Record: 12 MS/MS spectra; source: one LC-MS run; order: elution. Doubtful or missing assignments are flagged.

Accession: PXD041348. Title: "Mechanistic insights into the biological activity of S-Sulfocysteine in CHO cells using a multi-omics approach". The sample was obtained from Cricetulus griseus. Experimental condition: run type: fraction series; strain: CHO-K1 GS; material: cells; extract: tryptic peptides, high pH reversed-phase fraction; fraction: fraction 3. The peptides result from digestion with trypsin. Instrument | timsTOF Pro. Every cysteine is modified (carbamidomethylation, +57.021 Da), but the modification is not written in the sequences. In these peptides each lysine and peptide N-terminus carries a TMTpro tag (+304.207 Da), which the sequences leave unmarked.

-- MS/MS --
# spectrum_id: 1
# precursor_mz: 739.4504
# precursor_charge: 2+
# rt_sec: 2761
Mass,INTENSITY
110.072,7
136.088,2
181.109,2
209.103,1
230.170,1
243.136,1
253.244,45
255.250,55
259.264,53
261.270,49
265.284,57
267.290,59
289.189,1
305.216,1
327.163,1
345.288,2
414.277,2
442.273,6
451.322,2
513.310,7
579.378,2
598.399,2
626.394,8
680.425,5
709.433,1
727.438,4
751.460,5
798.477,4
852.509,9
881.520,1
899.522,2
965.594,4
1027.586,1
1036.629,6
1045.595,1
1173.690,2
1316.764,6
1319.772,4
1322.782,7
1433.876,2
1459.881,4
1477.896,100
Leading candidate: HAITATQK
Reliability: 0.90
Other possibilities: n/a
Peak assignments:
1477.896,precursor
852.509,y5
626.394,b3
110.072,immonium H
513.310,b2
1036.629,y7
442.273,b1
680.425,y3
751.460,y4
965.594,y6
727.438,b4
798.477,b5
414.277,a1
598.399,a3
579.378,y2
451.322,y1
899.522,b6
881.520,b6-H2O
709.433,b4-H2O
305.216,cleaved tag
1027.586,b7

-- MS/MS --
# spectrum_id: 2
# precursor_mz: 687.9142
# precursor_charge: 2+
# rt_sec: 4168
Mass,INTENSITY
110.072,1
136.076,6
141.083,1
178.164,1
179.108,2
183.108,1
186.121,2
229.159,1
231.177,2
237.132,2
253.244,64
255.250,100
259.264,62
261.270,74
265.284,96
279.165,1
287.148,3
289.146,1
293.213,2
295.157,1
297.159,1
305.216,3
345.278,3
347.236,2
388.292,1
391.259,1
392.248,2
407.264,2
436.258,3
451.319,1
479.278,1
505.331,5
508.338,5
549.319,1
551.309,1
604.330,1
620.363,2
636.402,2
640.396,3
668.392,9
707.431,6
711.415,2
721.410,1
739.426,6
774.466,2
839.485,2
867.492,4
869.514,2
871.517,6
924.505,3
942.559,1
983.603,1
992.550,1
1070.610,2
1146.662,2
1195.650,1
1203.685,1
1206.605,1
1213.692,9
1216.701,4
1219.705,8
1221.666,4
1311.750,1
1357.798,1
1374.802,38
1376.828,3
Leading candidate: SLYAQGK
Reliability: 0.65
Other possibilities: n/a
Peak assignments:
668.392,b3
136.076,immonium Y
707.431,y4
739.426,b4
508.338,y2
505.331,b2
867.492,b5
924.505,b6
305.216,cleaved tag
640.396,a3
392.248,b1
636.402,y3
451.319,y1
721.410,b4-H2O
983.603,y6

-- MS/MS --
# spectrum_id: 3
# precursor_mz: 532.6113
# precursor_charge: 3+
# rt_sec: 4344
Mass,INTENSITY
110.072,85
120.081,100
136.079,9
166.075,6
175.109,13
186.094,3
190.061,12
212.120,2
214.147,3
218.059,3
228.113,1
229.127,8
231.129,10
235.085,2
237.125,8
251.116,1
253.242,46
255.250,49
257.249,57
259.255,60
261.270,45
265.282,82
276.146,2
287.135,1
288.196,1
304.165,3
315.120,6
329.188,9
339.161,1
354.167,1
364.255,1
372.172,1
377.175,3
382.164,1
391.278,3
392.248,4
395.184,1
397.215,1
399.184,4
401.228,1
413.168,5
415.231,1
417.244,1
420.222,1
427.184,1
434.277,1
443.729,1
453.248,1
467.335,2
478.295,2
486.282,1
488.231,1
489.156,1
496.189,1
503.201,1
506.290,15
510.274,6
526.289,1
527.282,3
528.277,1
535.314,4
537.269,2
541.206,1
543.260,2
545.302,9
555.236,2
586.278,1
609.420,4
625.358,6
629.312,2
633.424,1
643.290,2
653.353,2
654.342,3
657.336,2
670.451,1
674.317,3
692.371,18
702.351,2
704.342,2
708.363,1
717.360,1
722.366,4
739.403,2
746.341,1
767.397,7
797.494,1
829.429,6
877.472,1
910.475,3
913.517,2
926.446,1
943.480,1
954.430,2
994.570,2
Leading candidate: SNFNHFQIER
Reliability: 0.95
Other possibilities: n/a
Peak assignments:
120.081,immonium F
110.072,immonium H
692.371,y5
506.290,b2
545.302,y4
767.397,b4
625.358,a3
829.429,y6
392.248,b1
304.165,y2
702.351,b9-H2O(2+)
537.269,y8-NH3(2+)
653.353,b3
739.403,a4
478.295,a2
417.244,y3
287.135,y2-NH3
943.480,y7
528.277,y4-NH3
926.446,y7-NH3
364.255,a1
443.729,b5-H2O(2+)

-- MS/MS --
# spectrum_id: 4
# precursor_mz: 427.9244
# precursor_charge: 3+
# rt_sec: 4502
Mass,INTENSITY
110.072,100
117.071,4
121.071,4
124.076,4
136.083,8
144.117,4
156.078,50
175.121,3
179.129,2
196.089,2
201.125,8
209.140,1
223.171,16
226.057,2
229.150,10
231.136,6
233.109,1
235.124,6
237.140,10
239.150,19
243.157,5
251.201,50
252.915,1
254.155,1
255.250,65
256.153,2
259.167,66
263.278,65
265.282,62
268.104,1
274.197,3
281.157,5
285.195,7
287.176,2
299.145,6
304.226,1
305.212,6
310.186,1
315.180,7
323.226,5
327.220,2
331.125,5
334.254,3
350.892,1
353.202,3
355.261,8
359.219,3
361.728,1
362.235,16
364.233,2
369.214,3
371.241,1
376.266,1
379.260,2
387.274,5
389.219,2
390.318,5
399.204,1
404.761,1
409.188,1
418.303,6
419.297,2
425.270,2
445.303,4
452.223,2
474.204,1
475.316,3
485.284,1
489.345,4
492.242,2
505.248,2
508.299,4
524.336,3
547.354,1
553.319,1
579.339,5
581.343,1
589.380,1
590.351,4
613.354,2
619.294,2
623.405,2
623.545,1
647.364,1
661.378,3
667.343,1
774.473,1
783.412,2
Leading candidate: GIDLAVRPH
Reliability: 0.40
Other possibilities: n/a
Peak assignments:
110.072,immonium H
156.078,y1
362.235,b1
579.339,y5
590.351,b3
508.299,y4
475.316,b2
774.473,b5

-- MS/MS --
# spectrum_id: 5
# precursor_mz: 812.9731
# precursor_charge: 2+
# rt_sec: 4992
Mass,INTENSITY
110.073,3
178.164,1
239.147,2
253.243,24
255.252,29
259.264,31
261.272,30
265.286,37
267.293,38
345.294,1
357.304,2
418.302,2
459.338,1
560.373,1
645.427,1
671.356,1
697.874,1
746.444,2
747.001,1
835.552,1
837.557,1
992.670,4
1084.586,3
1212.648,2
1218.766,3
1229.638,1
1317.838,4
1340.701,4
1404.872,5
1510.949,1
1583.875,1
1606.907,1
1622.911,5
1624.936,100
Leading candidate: LAAKPEVSSD
Reliability: 0.90
Other possibilities: n/a
Peak assignments:
1624.936,precursor
1404.872,b8
992.670,b4
1317.838,b7
1218.766,b6
746.444,b9(2+)
418.302,b1
560.373,b3

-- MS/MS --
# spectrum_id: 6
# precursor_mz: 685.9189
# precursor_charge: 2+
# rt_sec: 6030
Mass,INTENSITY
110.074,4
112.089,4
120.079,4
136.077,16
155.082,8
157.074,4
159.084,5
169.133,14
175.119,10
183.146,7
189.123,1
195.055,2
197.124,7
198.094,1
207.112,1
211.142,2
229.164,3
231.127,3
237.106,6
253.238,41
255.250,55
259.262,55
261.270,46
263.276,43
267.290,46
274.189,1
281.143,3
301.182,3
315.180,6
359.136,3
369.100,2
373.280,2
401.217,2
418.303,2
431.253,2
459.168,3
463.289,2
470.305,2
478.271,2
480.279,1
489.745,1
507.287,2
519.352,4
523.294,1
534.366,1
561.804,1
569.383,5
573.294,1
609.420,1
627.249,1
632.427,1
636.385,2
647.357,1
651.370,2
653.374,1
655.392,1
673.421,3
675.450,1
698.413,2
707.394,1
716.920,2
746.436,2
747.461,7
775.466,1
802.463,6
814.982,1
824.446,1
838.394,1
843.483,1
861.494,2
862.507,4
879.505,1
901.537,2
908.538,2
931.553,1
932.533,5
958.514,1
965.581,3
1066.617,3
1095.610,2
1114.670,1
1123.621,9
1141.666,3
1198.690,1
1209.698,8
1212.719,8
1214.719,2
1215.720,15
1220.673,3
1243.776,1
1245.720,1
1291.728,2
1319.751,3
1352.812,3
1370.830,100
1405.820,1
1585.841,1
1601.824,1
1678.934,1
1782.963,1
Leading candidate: TGPIEVPVVR
Reliability: 0.75
Other possibilities: n/a
Peak assignments:
1370.830,precursor
175.119,y1
802.463,b5
569.383,y5
965.581,y9
673.421,b4
901.537,b6
698.413,y6
470.305,y4
463.289,b2
274.189,y2

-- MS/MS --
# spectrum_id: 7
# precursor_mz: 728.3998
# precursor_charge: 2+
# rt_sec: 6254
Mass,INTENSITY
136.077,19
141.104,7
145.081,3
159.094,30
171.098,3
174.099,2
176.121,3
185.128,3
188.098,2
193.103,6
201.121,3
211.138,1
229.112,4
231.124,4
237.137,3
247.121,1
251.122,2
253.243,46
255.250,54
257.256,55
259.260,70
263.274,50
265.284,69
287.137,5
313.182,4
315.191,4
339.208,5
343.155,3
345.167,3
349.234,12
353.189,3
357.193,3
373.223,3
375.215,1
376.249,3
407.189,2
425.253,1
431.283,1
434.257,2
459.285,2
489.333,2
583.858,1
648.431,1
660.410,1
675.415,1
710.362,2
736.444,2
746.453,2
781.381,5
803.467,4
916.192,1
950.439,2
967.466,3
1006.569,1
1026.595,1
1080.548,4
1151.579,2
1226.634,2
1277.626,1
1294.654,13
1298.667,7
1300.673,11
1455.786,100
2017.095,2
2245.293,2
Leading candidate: ALWAGYSVER
Reliability: 0.70
Other possibilities: n/a
Peak assignments:
1455.786,precursor
159.094,immonium W
136.077,immonium Y
781.381,y7
287.137,y2-NH3
1080.548,y9
803.467,b5
967.466,y8
376.249,b1
746.453,b4
489.333,b2
950.439,y8-NH3
675.415,b3

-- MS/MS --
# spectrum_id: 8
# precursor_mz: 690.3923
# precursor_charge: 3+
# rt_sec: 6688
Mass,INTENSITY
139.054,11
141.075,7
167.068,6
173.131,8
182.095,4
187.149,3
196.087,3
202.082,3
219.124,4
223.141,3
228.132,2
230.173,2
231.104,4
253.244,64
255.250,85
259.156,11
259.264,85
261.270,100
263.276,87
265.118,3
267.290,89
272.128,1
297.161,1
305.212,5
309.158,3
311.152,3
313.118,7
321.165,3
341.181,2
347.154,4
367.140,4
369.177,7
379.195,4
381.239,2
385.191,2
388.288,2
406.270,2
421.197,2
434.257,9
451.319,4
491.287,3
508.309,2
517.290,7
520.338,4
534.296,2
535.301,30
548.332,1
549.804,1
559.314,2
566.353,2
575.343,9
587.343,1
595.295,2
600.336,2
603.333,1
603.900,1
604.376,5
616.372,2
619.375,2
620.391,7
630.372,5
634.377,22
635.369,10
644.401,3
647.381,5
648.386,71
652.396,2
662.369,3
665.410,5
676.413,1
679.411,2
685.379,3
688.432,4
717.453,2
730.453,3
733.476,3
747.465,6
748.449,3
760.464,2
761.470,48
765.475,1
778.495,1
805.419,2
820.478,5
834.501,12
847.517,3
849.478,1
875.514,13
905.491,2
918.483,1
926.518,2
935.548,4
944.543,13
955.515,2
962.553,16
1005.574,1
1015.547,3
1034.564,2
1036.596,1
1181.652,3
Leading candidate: unassigned

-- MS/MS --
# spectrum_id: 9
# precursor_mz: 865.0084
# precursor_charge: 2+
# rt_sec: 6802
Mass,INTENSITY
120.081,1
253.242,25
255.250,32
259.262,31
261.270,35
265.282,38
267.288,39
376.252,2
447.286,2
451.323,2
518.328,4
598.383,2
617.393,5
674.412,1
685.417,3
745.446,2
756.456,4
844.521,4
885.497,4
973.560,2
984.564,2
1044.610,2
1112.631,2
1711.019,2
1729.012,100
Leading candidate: AAAVGAVEASFK
Reliability: 0.90
Other possibilities: n/a
Peak assignments:
1729.012,precursor
617.393,b4
518.328,b3
756.456,y4
844.521,b7
885.497,y5
685.417,y3
1112.631,y8
447.286,b2
745.446,b6
973.560,b8
984.564,y6
598.383,y2
451.323,y1
376.252,b1
1044.610,b9
674.412,b5
120.081,immonium F

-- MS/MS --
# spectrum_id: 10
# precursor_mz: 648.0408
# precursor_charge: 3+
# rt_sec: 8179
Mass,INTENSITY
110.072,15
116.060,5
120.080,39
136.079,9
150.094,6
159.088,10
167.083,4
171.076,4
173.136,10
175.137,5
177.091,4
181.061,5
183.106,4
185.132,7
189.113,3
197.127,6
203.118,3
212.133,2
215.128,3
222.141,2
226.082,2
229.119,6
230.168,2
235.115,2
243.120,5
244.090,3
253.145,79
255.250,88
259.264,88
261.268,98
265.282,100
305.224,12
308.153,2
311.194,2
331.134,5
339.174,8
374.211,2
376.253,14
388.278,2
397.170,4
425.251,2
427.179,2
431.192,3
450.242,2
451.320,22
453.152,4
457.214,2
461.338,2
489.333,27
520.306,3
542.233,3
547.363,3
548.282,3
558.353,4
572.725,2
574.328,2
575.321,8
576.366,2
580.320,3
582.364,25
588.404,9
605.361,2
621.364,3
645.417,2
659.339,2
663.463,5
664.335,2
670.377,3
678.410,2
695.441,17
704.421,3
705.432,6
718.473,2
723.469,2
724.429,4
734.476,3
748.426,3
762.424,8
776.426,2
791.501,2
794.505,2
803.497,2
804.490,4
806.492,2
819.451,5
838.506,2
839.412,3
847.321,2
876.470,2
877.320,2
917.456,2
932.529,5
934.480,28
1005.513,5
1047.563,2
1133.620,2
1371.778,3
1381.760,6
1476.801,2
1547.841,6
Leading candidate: ALSQDDLTVLMK
Reliability: 0.99
Other possibilities: n/a
Peak assignments:
934.480,b6
489.333,b2
582.364,y2
451.320,y1
695.441,y3
376.253,b1
819.451,b5
558.353,b3-H2O
704.421,b4
461.338,a2
794.505,y4
1047.563,b7
917.456,b6-NH3
576.366,b3
678.410,y3-NH3

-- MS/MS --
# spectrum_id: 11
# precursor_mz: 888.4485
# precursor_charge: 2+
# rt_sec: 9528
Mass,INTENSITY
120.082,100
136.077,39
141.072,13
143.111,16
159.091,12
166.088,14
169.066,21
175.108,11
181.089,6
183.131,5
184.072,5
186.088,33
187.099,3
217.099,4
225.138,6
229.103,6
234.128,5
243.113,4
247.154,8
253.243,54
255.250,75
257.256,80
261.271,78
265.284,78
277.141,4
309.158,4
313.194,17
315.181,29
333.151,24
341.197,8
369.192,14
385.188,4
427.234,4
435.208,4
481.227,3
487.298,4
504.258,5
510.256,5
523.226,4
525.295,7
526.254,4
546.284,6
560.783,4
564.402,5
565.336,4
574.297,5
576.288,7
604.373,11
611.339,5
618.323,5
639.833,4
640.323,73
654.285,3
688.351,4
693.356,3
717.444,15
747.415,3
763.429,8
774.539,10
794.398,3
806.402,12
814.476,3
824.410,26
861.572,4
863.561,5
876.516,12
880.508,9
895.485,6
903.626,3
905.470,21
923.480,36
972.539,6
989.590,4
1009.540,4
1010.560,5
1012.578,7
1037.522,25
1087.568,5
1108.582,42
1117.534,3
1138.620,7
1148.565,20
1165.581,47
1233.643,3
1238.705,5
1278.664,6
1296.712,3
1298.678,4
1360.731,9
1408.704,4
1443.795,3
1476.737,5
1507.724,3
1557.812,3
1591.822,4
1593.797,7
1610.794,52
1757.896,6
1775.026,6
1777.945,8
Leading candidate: GYDPSVNAGIFNAF
Reliability: 0.99
Other possibilities: n/a
Peak assignments:
120.082,immonium F
640.323,b3
1165.581,b9
136.077,immonium Y
923.480,b6
824.410,b5
1037.522,b7
905.470,b6-H2O
166.088,y1
806.402,b5-H2O
1593.797,b13-NH3
525.295,b2
895.485,a6
1278.664,b10
1408.704,b11-NH3

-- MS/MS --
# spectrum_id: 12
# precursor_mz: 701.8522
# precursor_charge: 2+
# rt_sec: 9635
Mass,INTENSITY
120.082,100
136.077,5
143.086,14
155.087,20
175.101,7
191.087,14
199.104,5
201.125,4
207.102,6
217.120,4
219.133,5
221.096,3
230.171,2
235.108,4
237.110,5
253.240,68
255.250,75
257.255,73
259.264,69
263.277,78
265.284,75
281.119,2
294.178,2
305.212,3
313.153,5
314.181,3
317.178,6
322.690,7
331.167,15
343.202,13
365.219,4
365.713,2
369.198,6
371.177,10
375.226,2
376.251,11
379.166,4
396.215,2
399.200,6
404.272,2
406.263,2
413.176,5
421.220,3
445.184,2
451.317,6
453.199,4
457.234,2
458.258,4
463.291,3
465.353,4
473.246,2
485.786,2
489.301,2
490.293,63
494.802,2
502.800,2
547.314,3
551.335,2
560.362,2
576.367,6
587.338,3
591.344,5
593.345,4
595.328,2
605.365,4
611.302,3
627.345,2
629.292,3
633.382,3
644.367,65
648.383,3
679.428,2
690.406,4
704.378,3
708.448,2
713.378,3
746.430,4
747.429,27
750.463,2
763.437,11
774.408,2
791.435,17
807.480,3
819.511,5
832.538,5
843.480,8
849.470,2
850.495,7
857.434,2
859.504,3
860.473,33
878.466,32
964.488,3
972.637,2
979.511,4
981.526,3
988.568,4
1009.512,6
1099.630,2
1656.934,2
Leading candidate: ANPGFSMLDF
Reliability: 0.99
Other possibilities: n/a
Peak assignments:
120.082,immonium F
644.367,b4
490.293,b2
878.466,b6
791.435,b5
376.251,b1
763.437,a5
1009.512,b7
305.212,cleaved tag
774.408,b5-NH3
627.345,b4-NH3